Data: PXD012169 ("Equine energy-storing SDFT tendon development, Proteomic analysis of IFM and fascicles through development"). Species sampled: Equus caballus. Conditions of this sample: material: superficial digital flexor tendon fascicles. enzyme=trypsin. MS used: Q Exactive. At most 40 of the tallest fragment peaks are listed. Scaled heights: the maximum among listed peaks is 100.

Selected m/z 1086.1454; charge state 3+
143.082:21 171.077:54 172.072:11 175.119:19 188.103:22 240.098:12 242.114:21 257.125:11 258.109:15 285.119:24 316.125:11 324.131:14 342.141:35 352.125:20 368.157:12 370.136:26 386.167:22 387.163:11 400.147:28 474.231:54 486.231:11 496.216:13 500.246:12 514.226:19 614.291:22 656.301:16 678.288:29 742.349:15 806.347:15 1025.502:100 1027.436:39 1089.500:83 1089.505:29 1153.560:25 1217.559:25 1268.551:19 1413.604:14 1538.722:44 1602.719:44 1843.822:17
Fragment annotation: 175.119: y1; 474.231: y4; 678.288: y6; 806.347: y7; 1089.500: y10; 1217.559: y12; 1602.719: y16; 1843.822: y19; 316.125: b4; 387.163: b5; 1413.604: b17; 614.291: y6-CH4SO; 742.349: y7-CH4SO; 1025.502: y10-CH4SO; 1153.560: y12-CH4SO; 1538.722: y16-CH4SO; 370.136: b5-NH3; 240.098: int P[Oxidation]GS-H2O; 242.114: int GAP[Oxidation]; 257.125: int QGA; 258.109: int P[Oxidation]GS; 285.119: int P[Oxidation]GN; 386.167: int P[Oxidation]GSQ; 400.147: int P[Oxidation]GND; 514.226: int P[Oxidation]GSQGA
Peptide: GSNGAP[Oxidation]GNDGAKGDAGAP[Oxidation]GAP[Oxidation]GSQGAP[Oxidation]GLQGM[Oxidation]P[Oxidation]GER, 30%; something unlisted, 70%